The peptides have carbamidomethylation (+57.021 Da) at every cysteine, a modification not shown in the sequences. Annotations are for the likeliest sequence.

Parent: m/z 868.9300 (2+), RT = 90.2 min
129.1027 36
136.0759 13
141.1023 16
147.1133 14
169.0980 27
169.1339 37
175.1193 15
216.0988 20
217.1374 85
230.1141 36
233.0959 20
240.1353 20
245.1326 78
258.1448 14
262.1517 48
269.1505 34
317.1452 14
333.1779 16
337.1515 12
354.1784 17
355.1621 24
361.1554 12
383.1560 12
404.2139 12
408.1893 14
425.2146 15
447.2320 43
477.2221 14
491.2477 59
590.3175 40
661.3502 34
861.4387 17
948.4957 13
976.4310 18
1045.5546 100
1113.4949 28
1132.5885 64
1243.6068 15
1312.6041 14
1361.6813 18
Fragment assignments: {"y1-H2O": 129.1027, "y1": 147.1133, "internal QS": 216.0988, "a2": 217.1374, "internal TQ": 230.1141, "internal MT": 233.0959, "b2": 245.1326, "y2-H2O": 258.1448, "internal TQS": 317.1452, "y3": 333.1779, "internal MTQ": 361.1554, "y4": 404.2139, "b4": 477.2221, "y5": 491.2477, "y6": 590.3175, "y7": 661.3502, "y10": 948.4957, "y11": 1045.5546, "y12": 1132.5885}
Ranked matches:
1. IMMTQSPSSLAVSAGEK, secure, 99%
Molecular formula: C72H125N19O26S2
Calculated mass: 1735.8485 Da
Precursor error: -1.7 ppm
Intensity explained: 60%
Backbone bonds with an ion: 11 of 16
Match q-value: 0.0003

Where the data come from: Protease used: trypsin. Instrument and fragmentation method: Q Exactive HF, HCD.